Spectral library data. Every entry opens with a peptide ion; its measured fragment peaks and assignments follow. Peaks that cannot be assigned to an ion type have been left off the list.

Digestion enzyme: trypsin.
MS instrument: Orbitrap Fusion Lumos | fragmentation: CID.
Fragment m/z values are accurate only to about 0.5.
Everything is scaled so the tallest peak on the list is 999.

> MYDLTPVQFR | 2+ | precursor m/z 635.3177
    267.05 109 [a2]
    295.12 67 [b2]
    322.14 45 [y2]
    410.08 188 [b3]
    495.18 116 [a4]
    523.04 122 [b4]
    596.16 104 [a5]
    606.03 244 [b5-H2O]
    607.09 108 [b5-H2O M+1]
    624.02 395 [b5]
    626.18 353 [p-H2O++]
    646.18 999 [y5]
    647.04 51 [y5 M+1]
    747.18 480 [y6]
    860.22 139 [y7]
    975.36 319 [y8]
Chance of being right: 0.99

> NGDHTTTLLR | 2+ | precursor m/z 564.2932
    269.00 32 [b3-H2O]
    271.07 29 [y2-NH3]
    407.04 43 [b4-NH3]
    412.21 166 [y7-H2O++ or b8-NH3++]
    421.28 235 [y7++]
    424.04 57 [b4]
    478.65 86 [y8++]
    507.25 84 [y9++]
    525.08 68 [b5]
    555.45 999 [p-H2O++]
    603.16 152 [y5]
    704.25 203 [y6]
    823.24 38 [b8-NH3]
    841.34 126 [y7]
Chance of being right: 0.99